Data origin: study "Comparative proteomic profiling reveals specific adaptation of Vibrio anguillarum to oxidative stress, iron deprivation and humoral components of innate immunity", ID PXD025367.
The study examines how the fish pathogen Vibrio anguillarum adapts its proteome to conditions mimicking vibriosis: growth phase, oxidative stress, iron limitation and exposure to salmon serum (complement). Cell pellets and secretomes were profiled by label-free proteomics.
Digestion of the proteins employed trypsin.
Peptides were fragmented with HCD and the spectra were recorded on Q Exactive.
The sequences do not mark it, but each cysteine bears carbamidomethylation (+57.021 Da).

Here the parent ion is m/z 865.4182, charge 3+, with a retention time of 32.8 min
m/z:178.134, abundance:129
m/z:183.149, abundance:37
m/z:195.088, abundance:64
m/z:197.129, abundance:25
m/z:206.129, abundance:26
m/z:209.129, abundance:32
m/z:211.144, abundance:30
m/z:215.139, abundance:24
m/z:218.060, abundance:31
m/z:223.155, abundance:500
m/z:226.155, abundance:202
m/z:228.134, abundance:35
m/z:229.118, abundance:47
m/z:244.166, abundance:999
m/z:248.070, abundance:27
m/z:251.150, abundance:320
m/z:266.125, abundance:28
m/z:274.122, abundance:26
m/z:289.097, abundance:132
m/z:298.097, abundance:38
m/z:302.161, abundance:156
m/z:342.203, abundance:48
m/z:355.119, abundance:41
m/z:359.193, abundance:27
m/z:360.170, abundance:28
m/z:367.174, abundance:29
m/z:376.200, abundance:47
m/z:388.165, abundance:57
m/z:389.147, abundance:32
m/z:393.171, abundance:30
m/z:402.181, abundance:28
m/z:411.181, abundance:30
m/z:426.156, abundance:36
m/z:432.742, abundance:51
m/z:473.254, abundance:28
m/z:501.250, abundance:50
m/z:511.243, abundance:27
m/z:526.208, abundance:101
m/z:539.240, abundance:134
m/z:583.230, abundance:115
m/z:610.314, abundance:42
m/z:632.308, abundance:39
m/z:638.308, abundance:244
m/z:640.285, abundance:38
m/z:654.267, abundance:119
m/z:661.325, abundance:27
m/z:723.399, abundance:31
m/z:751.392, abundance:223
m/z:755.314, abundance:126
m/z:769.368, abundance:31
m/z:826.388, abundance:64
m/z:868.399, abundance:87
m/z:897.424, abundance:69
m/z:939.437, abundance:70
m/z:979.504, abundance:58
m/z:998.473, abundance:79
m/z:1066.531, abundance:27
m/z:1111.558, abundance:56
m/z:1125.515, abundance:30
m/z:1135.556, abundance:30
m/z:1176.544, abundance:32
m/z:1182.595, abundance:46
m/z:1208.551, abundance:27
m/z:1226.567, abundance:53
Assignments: 244.166 -> y2, 359.193 -> y3, 632.308 -> y5, 769.368 -> y6, 826.388 -> y7, 897.424 -> y8, 998.473 -> y9, 1111.558 -> y10, 1182.595 -> y11, 251.150 -> b2, 411.181 -> b3, 539.240 -> b5, 638.308 -> b6, 751.392 -> b7, 376.200 -> b7^2, 432.742 -> b8^2, 979.504 -> b9, 1066.531 -> b10, 1226.567 -> b11, 226.155 -> y2-H2O, 393.171 -> b3-H2O, 1208.551 -> b11-H2O, 223.155 -> a2, 511.243 -> a5, 610.314 -> a6, 723.399 -> a7, 195.088 -> int. GH, 197.129 -> int. LT-H2O, 215.139 -> int. LT, 218.060 -> int. CG, 228.134 -> int. GAV, 229.118 -> int. ID, 248.070 -> int. SC, 266.125 -> int. AGH, 274.122 -> int. IC, 289.097 -> int. CGA, 298.097 -> int. HC, 342.203 -> int. LID, 355.119 -> int. GHC, 367.174 -> int. TAGH, 388.165 -> int. CGAV, 389.147 -> int. CID, 402.181 -> int. ICGA, 426.156 -> int. AGHC, 526.208 -> int. HCID
What it could be:
- HICGAVLIDSCWALTAGHCIDPK: 99%
Formula: C112H176N32O33S3
Precursor mass error: +3.4 ppm
Explained intensity: 78%
Measured neutral mass: 2593.233 Da
Order not shown by the fragments: H1-I2, G4-A5, C19-I20, P22-K23